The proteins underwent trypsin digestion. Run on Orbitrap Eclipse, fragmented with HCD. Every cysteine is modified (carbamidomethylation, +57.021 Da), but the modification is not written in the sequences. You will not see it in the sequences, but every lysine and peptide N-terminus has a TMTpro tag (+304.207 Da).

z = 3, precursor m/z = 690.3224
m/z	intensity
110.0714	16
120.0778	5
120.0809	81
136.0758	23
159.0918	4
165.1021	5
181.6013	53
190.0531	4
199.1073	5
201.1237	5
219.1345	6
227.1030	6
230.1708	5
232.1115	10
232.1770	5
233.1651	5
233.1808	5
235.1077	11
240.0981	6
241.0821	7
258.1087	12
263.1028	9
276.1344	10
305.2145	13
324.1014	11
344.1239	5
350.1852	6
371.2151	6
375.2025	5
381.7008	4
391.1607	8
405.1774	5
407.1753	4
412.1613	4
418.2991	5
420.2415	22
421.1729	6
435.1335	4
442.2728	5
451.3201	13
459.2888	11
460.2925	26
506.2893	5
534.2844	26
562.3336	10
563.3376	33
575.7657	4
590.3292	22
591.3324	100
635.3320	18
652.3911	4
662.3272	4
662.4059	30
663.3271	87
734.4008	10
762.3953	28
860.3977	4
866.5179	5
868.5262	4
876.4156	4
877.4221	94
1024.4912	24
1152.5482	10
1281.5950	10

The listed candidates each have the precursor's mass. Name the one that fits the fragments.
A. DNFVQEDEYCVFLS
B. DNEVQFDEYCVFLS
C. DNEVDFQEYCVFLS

It's C: DNEVDFQEYCVFLS. The counts of b and y ions that match are 5 for A, 7 for B and 9 for C.

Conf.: confident
Peaks accounted for: 120.0809: immonium F, 136.0758: immonium Y, 201.1237: y2-H2O, 219.1345: y2, 235.1077: internal DF-CO, 240.0981: internal QE-H2O, 258.1087: internal QE, 263.1028: internal DF, 276.1344: internal FQ, 305.2145: tag ion, 324.1014: internal YC, 391.1607: internal DFQ, 405.1774: internal FQE, 407.1753: internal CVF, 420.2415: b1, 421.1729: internal QEY, 506.2893: a2, 534.2844: b2, 635.3320: a3, 663.3271: b3, 734.4008: a4, 762.3953: b4, 860.3977: b5-NH3, 877.4221: b5, 1024.4912: b6, 1152.5482: b7, 1281.5950: b8